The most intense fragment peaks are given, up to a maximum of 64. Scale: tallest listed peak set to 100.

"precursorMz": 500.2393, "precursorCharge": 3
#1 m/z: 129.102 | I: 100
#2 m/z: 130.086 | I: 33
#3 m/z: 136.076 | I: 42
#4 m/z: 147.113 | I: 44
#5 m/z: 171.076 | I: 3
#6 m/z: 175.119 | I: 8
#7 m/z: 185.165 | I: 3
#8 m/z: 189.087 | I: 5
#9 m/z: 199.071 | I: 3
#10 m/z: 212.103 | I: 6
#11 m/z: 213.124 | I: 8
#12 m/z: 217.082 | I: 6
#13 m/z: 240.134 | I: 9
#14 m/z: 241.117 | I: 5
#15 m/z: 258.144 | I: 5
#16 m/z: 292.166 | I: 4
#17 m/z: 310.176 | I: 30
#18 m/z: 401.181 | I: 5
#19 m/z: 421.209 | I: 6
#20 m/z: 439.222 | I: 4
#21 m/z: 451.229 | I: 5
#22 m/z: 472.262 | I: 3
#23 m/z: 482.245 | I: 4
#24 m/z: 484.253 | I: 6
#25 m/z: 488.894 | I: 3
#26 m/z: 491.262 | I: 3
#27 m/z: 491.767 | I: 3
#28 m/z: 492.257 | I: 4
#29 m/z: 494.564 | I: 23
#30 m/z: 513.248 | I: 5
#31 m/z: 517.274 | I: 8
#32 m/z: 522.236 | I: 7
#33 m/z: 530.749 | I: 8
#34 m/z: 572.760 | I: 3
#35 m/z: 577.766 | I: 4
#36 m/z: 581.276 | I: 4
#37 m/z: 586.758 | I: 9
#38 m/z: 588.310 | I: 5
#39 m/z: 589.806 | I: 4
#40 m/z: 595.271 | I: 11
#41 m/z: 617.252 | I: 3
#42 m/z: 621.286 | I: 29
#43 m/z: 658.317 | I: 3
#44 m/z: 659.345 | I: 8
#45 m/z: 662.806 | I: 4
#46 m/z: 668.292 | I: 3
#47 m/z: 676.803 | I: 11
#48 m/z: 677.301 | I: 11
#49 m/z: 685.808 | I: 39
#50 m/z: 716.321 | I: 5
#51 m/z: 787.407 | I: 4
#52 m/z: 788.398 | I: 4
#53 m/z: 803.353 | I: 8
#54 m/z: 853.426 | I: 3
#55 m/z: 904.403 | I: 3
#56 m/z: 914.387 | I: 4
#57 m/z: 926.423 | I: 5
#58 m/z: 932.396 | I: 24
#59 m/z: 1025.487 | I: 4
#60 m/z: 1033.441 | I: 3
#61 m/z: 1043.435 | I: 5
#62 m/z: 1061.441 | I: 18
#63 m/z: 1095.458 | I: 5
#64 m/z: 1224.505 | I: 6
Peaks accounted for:
129.102	y1-18
130.086	y1-17
136.076	Imm-Y
147.113	y1
189.087	int. ES-28
199.071	int. ES-18
217.082	int. ES
240.134	b2-18
241.117	b2-17
258.144	b2
292.166	y2-18
310.176	y2
401.181	int. RED
421.209	y3-18
439.222	y3
494.564	p-17(3+)
513.248	y8(2+)
522.236	b9-17(2+)
530.749	b9(2+)
577.766	y9(2+)
586.758	b10-17(2+)
595.271	b10(2+)
621.286	y10(2+)
668.292	b11-17(2+)
676.803	b11(2+)
677.301	b11(2+) isotope
685.808	y11(2+)
926.423	y7
1025.487	y8
Putative peptide: KESEVSREDEYK, high
Mods: none | Elemental formula: C62H99N17O26 | Bonds covered: 8 of 11

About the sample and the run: Experimental condition: strain: H9c2. Digestion was done with trypsin. Frag. method: HCD.